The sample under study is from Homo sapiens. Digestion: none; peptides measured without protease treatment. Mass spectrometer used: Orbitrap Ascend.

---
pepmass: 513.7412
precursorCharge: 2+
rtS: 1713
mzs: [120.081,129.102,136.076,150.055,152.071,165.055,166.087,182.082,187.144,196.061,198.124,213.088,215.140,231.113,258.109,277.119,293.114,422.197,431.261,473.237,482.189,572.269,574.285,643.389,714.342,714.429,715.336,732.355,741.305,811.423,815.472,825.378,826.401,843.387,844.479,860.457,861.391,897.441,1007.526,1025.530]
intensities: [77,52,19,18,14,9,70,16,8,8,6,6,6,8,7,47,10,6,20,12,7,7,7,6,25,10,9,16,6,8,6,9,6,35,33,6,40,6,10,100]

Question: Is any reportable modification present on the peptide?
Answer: No, nothing to report.

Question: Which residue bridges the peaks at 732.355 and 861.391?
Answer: A difference of 129.036 is observed; it matches glutamate (E), residue mass 129.043.

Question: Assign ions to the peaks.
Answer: 166.09 [y1], 473.24 [b4], 574.29 [b5], 732.36 [b7], 861.39 [b8], 277.12 [y2-H2O], 198.12 [b2-H2O], 714.34 [b7-H2O], 843.39 [b8-H2O], 422.20 [b8-H2O^2+], 258.11 [QE internal], 120.08 [imm. F]

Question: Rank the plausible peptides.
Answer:
1. SKQETGTEF - high

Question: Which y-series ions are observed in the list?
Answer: y1.